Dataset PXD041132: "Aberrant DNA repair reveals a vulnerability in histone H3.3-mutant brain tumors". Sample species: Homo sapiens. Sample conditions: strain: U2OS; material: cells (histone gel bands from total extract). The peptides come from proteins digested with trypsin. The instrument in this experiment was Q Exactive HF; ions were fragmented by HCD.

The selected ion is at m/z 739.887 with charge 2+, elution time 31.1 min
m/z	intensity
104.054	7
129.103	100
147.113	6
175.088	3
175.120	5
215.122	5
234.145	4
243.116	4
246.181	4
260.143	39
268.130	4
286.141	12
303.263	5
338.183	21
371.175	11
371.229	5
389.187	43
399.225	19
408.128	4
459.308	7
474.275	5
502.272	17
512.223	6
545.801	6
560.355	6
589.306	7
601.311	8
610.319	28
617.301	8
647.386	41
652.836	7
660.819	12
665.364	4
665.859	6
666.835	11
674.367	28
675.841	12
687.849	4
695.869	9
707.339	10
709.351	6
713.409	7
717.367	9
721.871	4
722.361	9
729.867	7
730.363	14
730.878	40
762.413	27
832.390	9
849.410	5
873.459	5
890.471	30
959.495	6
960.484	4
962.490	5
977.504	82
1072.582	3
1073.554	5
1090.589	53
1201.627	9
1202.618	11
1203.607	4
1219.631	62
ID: MKELSQDSTGRVK
Posterior probability: 0.99
Modified residues: none
Formula: C60H107N19O22S
Bond coverage: 11 of 12
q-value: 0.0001
Protein match: Spermine synthase (SMS, P52788)
Taxon: Homo sapiens
Measured neutral mass: 1477.759 Da
Interpreted peaks: imm(M) (104.05) | y1-H2O+ (129.10) | y1+ (147.11) | b2-NH3+ (243.12) | y2+ (246.18) | b2+ (260.14) | b3-H2O+ (371.18) | KEL internal (371.23) | b3+ (389.19) | y4+ (459.31) | a4+ (474.28) | b4+ (502.27) | y10++ (545.80) | y5+ (560.36) | b5+ (589.31) | y11-H2O++ (601.31) | y11++ (610.32) | b11++ (617.30) | y6+ (647.39) | y12-H2O++ (665.36) | y12-NH3++ (665.86) | b12++ (666.84) | y12++ (674.37) | b6+ (717.37) | prec-H2O++ (730.88) | y7+ (762.41) | b7+ (832.39) | y8+ (890.47) | y9-H2O+ (959.50) | y9-NH3+ (960.48) | y9+ (977.50) | y10-H2O+ (1072.58) | y10-NH3+ (1073.55) | y10+ (1090.59) | y11-H2O+ (1201.63) | y11+ (1219.63)